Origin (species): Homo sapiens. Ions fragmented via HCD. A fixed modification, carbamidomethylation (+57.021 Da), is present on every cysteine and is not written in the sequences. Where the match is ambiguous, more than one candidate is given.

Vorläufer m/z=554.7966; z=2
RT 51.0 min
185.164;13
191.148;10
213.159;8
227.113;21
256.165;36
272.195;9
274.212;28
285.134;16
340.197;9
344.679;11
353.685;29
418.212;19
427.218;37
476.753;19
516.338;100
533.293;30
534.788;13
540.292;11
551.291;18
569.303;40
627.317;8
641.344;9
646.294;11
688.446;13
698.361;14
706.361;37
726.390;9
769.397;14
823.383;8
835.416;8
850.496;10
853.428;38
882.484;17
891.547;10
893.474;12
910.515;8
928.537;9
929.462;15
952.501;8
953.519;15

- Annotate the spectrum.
  y2 at 227.113, b2 at 256.165, internal-FH at 285.134, y3 at 340.197, y6-H2O(2+) at 344.679, y6(2+) at 353.685, y7-H2O(2+) at 418.212, y7(2+) at 427.218, y8(2+) at 476.753, b4 at 540.292, y5-H2O at 551.291, y5 at 569.303, b5 at 641.344, y6 at 706.361, b6 at 769.397, y7-H2O at 835.416, y7 at 853.428, b7 at 882.484, y8 at 952.501, b8 at 953.519

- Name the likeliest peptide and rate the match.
  [Carbamyl]-LVFHTQLAH
Confidence: secure
Runners-up: n/a

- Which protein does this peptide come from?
  PDZ domain-containing protein GIPC1 (GIPC1, O14908), residues 58 to 66.

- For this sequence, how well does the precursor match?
  Error in ppm: -3.5 (calculated m/z 554.7985).